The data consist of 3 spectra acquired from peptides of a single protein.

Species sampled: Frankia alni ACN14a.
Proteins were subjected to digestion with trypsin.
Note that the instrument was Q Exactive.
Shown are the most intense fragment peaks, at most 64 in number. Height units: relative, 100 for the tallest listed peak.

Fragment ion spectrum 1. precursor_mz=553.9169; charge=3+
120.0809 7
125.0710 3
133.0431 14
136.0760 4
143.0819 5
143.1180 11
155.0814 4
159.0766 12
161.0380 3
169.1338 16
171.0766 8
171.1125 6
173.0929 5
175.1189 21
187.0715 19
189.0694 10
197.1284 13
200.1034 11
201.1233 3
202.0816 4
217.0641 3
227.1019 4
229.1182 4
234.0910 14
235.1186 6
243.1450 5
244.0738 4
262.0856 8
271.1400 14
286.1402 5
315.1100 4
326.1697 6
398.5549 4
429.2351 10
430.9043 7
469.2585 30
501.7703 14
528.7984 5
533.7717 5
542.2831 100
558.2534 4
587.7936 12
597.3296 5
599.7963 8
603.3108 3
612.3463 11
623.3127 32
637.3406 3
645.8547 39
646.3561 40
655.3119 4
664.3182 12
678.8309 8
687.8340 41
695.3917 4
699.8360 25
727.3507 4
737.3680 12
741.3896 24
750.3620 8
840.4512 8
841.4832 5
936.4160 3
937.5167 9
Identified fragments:
133.0431	a1
136.0760	imm(Y)
175.1189	y1
234.0910	a2
244.0738	b2-H2O
262.0856	b2
315.1100	b3-H2O
429.2351	y6++
533.7717	y8-NH3++
542.2831	y8++
599.7963	y9++
655.3119	y10-H2O++
664.3182	y10++
699.8360	y11++
727.3507	y5-NH3
750.3620	y12++
Leading candidate: C[Carbamidomethyl]TAEDPELYSYRR
Chance of being right: 99%
Could also be: n/a

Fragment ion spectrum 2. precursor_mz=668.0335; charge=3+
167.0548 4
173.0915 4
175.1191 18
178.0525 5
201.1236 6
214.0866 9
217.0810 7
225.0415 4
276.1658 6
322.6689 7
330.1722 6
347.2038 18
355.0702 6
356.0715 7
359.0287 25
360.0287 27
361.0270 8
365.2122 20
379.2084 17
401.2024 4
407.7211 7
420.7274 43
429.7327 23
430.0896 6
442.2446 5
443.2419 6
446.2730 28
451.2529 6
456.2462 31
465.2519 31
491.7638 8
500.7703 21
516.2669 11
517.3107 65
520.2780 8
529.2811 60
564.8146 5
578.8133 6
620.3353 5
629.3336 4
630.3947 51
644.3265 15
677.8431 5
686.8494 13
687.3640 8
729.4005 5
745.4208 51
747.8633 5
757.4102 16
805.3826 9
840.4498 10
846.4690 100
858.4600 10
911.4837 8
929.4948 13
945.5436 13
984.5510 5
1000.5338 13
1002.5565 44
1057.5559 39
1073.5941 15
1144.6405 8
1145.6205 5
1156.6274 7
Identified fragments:
173.0915	TA internal
175.1191	y1
201.1236	VT internal
217.0810	TD internal
276.1658	y2
322.6689	b6++
347.2038	y3
379.2084	b4
401.2024	TDIA internal
420.7274	b8-H2O++
429.7327	b8++
446.2730	y4
456.2462	b9-H2O++
465.2519	b9++
491.7638	b10-H2O++
500.7703	b10++
516.2669	b5
517.3107	y5
520.2780	b11-H2O++
529.2811	b11++
578.8133	b12++
620.3353	b13-H2O++
629.3336	b13++
630.3947	y6
644.3265	b6
677.8431	b14-H2O++
686.8494	b14++
745.4208	y7
757.4102	b7
840.4498	b8-H2O
846.4690	y8
858.4600	b8
911.4837	b9-H2O
929.4948	b9
945.5436	y9
984.5510	y10-H2O
1000.5338	b10
1002.5565	y10
1057.5559	b11
1073.5941	y11
1144.6405	y12
1156.6274	b12
Leading candidate: AGIHHQLTAAGVTDIAVATR
Chance of being right: 99%
Could also be: n/a

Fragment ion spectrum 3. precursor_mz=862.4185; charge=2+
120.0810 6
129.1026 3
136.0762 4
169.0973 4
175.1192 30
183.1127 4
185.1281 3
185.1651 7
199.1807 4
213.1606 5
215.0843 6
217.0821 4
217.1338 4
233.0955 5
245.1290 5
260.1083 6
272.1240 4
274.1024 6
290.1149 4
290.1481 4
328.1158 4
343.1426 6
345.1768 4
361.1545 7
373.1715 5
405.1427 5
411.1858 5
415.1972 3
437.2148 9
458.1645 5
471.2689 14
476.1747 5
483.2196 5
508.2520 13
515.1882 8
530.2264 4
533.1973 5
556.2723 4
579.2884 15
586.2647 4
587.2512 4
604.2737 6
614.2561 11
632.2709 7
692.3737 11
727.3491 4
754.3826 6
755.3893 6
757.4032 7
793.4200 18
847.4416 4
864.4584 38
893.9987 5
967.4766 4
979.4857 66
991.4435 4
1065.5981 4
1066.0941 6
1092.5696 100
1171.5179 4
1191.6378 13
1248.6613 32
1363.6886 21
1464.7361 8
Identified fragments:
120.0810	imm(F)
175.1192	y1
185.1281	LA internal
185.1651	VI-CO internal
213.1606	VI internal
215.0843	MT-H2O internal
217.0821	TD internal
233.0955	MT internal
260.1083	b3
272.1240	DGV internal
274.1024	TDG internal
290.1149	GMT internal
290.1481	y2
343.1426	b4-H2O
361.1545	b4
373.1715	TDGV internal
405.1427	GMTD internal
437.2148	y3
508.2520	y4
515.1882	b6-H2O
533.1973	b6
579.2884	y5
604.2737	a7
614.2561	b7-H2O
632.2709	b7
692.3737	y6
727.3491	b8-H2O
793.4200	y7
864.4584	y8
979.4857	y9
1092.5696	y10
1191.6378	y11
1248.6613	y12
1363.6886	y13
1464.7361	y14
Leading candidate: AGMTDGVIDATLAAFDR
Chance of being right: 99%
Could also be: n/a

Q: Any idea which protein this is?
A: Purine nucleoside phosphorylase (FRAAL2201, Q0RNN6).

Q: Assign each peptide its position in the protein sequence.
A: AGMTDGVIDATLAAFDR (109-125), AGIHHQLTAAGVTDIAVATR (178-197), CTAEDPELYSYRR (198-210).

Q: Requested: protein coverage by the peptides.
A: 22%, that is 50 of 227 residues.